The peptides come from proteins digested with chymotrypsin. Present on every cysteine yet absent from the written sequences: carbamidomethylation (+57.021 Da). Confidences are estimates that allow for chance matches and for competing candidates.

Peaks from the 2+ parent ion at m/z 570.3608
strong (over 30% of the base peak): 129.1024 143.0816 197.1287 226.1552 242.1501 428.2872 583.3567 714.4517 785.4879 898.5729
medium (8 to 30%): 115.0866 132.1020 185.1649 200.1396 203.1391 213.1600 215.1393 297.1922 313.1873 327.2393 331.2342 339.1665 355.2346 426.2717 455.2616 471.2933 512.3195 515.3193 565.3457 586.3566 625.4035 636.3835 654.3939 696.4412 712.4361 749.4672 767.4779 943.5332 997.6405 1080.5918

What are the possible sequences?
AAVIAKASPKAL (99%)

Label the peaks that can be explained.
  132.10 y1+
  203.14 y2+
  331.23 y3+
  428.29 y4+
  515.32 y5+
  586.36 y6+
  714.45 y7+
  785.49 y8+
  898.57 y9+
  997.64 y10+
  143.08 b2+
  242.15 b3+
  355.23 b4+
  426.27 b5+
  625.40 b7+
  712.44 b8+
  696.44 y7-H2O+
  767.48 y8-H2O+
  115.09 a2+
  327.24 a4+
  185.16 int(VI-CO)
  200.14 int(AK)
  213.16 int(VI)
  226.16 int(PK)
  297.19 int(PKA)
  313.19 int(SPK)

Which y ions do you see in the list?
y1, y2, y3, y4, y5, y6, y7, y8, y9 and y10.

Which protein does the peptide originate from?
Malate dehydrogenase, mitochondrial (mdh-2, O02640), residues 129 to 140.